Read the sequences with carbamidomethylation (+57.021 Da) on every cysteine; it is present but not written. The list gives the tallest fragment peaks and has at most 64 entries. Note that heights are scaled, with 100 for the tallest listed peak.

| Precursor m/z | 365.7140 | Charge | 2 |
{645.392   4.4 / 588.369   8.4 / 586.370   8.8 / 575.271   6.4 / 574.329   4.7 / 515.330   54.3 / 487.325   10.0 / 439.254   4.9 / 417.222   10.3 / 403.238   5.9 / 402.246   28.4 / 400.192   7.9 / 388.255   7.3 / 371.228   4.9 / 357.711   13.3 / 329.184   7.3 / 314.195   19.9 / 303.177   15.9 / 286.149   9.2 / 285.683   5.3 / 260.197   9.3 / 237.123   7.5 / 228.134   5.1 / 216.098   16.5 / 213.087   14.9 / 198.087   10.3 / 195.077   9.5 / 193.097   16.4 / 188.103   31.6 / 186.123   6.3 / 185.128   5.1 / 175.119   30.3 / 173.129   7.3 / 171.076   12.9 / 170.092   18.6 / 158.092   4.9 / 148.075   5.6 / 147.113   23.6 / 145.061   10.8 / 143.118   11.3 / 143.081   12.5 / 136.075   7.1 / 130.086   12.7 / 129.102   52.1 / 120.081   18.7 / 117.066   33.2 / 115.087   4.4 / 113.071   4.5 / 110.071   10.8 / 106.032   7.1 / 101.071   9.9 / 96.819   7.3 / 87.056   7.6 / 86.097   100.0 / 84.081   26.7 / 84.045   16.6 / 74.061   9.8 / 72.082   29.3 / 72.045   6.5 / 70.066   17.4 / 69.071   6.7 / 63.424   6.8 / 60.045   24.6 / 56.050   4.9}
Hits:
* GSAIGIGR 0.95
Modifications: none | Elemental formula: C30H55N11O10 | Error: +0.2 ppm | Order not shown by the fragments: G1-S2, G5-G7
Fragment matches:
| m/z | ion |
|---|---|
| 86.097 | imm. L/I |
| 515.330 | y5 |
| 117.066 | a2 |
| 188.103 | a3 |
| 175.119 | y1 |
| 402.246 | y4 |
| 60.045 | imm. S |
| 216.098 | b3 |
| 145.061 | b2 |
| 198.087 | b3-H2O |
| 586.370 | y6 |
| 329.184 | b4 |
| 228.134 | internal GIG |
| 158.092 | y1-NH3 |

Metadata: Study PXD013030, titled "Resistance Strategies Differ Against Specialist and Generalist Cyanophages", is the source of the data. Recorded for this sample: organism: Synechococcus; treatment: uninfected. Digestion: trypsin. Recorded with HCD fragmentation (instrument: Q Exactive).